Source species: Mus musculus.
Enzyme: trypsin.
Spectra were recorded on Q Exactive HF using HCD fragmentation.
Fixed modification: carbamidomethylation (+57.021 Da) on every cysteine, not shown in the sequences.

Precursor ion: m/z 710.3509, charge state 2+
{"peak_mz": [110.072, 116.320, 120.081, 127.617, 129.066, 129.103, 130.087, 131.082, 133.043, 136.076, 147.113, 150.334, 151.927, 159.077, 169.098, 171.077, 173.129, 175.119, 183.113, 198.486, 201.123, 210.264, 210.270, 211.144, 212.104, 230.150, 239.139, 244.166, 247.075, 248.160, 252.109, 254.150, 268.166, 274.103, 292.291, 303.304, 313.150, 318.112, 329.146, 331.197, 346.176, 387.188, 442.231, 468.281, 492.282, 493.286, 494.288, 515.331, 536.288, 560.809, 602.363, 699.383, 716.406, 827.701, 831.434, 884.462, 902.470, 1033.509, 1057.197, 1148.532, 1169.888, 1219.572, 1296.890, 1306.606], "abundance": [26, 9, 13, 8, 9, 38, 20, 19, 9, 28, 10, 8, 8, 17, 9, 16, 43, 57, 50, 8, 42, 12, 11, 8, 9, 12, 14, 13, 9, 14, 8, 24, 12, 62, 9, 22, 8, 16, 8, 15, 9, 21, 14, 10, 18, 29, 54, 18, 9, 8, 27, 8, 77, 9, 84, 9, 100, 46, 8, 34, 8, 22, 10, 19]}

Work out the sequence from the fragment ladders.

At charge 2+, a precursor m/z of 710.3509 gives a neutral mass of 1418.687 Da.

For the y series, read from the C-terminus and start from water plus a proton (19.018):
y1 175.119: +156.101 = R
y 515.331: +340.212 = unidentified residues
y 602.363: +87.032 = S
y 716.406: +114.043 = N
y 831.434: +115.028 = D
y 902.470: +71.036 = A
y 1033.509: +131.039 = M
y 1148.532: +115.023 = D
y 1219.572: +71.040 = A
y 1306.606: +87.034 = S
Going from the last y ion to the whole peptide (MH+): 113.09 = L/I

With a proton (1.007) as the starting point, the b ladder from the N-terminus reads:
b2 201.123: +200.116 = a gap, perhaps L/I + S, or T + V
b 387.188: +186.065 = a gap, perhaps W, or A + D, or E + G

From these steps alone: LSADMADNS<340.212>R. L is written for L/I.

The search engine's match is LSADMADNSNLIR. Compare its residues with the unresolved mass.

340.212 Da is NLI, whose residues add up to 340.211.
Total: 1418.682 Da calculated, 1418.687 Da from the precursor.

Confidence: 99%
Peak identities: 175.12 (y1); 515.33 (y4); 602.36 (y5); 716.41 (y6); 831.43 (y7); 902.47 (y8); 1033.51 (y9); 1148.53 (y10); 1219.57 (y11); 1306.61 (y12); 201.12 (b2); 387.19 (b4); 699.38 (y6-NH3); 884.46 (y8-H2O); 183.11 (b2-H2O); 254.15 (b3-H2O); 173.13 (a2); 244.17 (a3); 131.08 (int(SA-CO)); 159.08 (int(SA)); 247.08 (int(DM)); 274.10 (int(SAD)); 318.11 (int(ADM))